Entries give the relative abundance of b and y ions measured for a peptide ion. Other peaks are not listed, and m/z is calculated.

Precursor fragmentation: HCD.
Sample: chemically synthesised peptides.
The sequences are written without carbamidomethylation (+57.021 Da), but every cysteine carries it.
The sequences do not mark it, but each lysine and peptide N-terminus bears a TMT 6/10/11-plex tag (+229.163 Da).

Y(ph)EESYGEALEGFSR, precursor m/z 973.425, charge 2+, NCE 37
1473.6492[200] "y13", 1351.5657[110] "b9", 1344.6067[130] "y12", 1238.4816[220] "b8", 1215.5641[140] "y11"
1167.4445[340] "b7", 1128.5320[130] "y10", 1038.4019[170] "b6", 981.3804[160] "b5", 965.4687[460] "y9"
908.4472[90] "y8", 818.3171[200] "b4", 779.4046[350] "y7", 731.2850[410] "b3", 708.3675[140] "y6"
602.2424[310] "b2", 595.2834[210] "y5", 473.1999[460] "b1", 466.2408[999] "y4", 409.2194[100] "y3"
262.1510[200] "y2", 175.1190[829] "y1"

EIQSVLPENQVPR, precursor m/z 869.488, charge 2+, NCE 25
1563.8580[20] "b12", 1466.8052[200] "b11", 1379.7642[310] "y12", 1367.7368[90] "b10", 1266.6801[370] "y11"
1239.6782[50] "b9", 1138.6215[340] "y10", 1125.6353[200] "b8", 1051.5895[160] "y9", 952.5211[480] "y8"
899.5400[999] "b6", 839.4370[909] "y7", 786.4559[529] "b5", 742.3842[20] "y6", 687.3875[220] "b4"
613.3416[360] "y5", 600.3555[320] "b3", 499.2987[30] "y4", 472.2969[420] "b2", 371.2401[50] "y3"
359.2128[509] "b1", 272.1717[230] "y2", 175.1190[40] "y1"

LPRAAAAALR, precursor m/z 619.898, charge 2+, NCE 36
1064.6777[450] "b9", 951.5937[220] "b8", 896.5425[140] "y9", 809.5195[20] "b6", 667.4453[10] "b4"
643.3886[140] "y7", 596.4081[50] "b3", 572.3515[40] "y6", 532.8425[190] "b9^2+", 501.3144[20] "y5"
476.3005[190] "b8^2+", 448.7749[340] "y9^2+", 440.7820[80] "b7^2+", 430.2773[20] "y4", 405.2634[20] "b6^2+"
359.2401[20] "y3", 343.2543[440] "b1", 288.2030[40] "y2", 175.1190[999] "y1"

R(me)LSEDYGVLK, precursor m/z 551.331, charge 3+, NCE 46
1064.5574[90] "b7", 1007.5359[40] "b6", 923.5400[10] "y6", 844.4726[260] "b5", 808.5130[40] "y5"
729.4457[40] "b4", 645.4497[170] "y4", 600.4031[20] "b3", 588.4282[80] "y3", 532.7823[130] "b7^2+"
513.3710[10] "b2", 504.2716[50] "b6^2+", 489.3598[669] "y2", 422.7399[999] "b5^2+", 400.2870[60] "b1"
376.2757[799] "y1", 365.2265[110] "b4^2+", 300.7052[30] "b3^2+", 200.6471[70] "b1^2+"

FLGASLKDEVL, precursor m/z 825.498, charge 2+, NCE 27
1160.6724[90] "y9", 1103.6510[20] "y8", 1032.6139[60] "y7", 945.5818[30] "y6", 818.4974[50] "b6"
759.9503[999] "b10^2+", 710.4160[490] "b9^2+", 705.4133[40] "b5", 645.8947[799] "b8^2+", 618.3813[80] "b4"
588.3813[130] "b7^2+", 547.3442[70] "b3", 490.3227[200] "b2", 377.2386[220] "b1", 231.1703[10] "y2"

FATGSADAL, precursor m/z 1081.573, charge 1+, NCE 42
879.4410[80] "b7", 764.4140[30] "b6", 693.3769[100] "b5", 606.3448[170] "b4", 549.3234[190] "b3"
448.2757[500] "b2", 377.2386[999] "b1", 203.1390[10] "y2", 132.1019[10] "y1"

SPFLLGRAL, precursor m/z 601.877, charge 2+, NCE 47
886.5509[220] "y8", 844.5130[60] "b6", 789.4981[90] "y7", 787.4915[80] "b5", 674.4075[559] "b4"
642.4297[120] "y6", 561.3234[929] "b3", 536.3292[20] "b8^2+", 529.3456[180] "y5", 500.8107[50] "b7^2+"
416.2616[230] "y4", 414.2550[50] "b2", 317.2022[999] "b1", 203.1390[190] "y2", 132.1019[180] "y1"

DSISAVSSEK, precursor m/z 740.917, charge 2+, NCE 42
1136.6360[140] "y9", 1105.5575[70] "b9", 1049.6040[70] "y8", 976.5148[40] "b8", 936.5200[350] "y7"
889.4828[180] "b7", 849.4879[180] "y6", 802.4508[420] "b6", 778.4508[270] "y5", 703.3824[799] "b5"
679.3824[589] "y4", 632.3453[749] "b4", 592.3503[320] "y3", 545.3132[490] "b3", 505.3183[210] "y2"
432.2292[999] "b2", 376.2757[649] "y1", 345.1971[819] "b1"

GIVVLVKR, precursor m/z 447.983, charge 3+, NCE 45
942.6661[70] "y6", 843.5977[90] "y5", 810.5651[40] "b6", 744.5293[80] "y4", 711.4966[190] "b5"
631.4453[40] "y3", 598.4125[549] "b4", 532.3768[30] "y2", 528.3787[30] "y7^2+", 499.3441[999] "b3"
471.8367[50] "y6^2+", 422.3025[30] "y5^2+", 400.2757[859] "b2", 372.7683[20] "y4^2+", 316.2263[50] "y3^2+"
287.1917[360] "b1", 266.6920[20] "y2^2+", 175.1190[599] "y1"

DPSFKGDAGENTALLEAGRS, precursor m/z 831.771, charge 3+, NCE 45
1460.6976[30] "y15", 1288.6492[110] "y13", 1217.6121[20] "y12", 1075.0580[20] "y19^2+", 1031.5480[50] "y10"
917.5051[30] "y9", 874.9464[20] "b13^2+", 839.4279[50] "b12^2+", 816.4574[60] "y8", 788.9040[100] "b11^2+"
745.4203[40] "y7", 731.8826[90] "b10^2+", 676.3503[60] "b4", 667.3613[60] "b9^2+", 638.8505[50] "b8^2+"
632.3362[70] "y6", 603.3320[250] "b7^2+", 545.8185[30] "b6^2+", 529.2819[90] "b3", 519.2521[70] "y5"
517.3077[50] "b5^2+", 442.2499[20] "b2", 390.2096[280] "y4", 345.1971[999] "b1", 319.1725[50] "y3"
262.1510[30] "y2"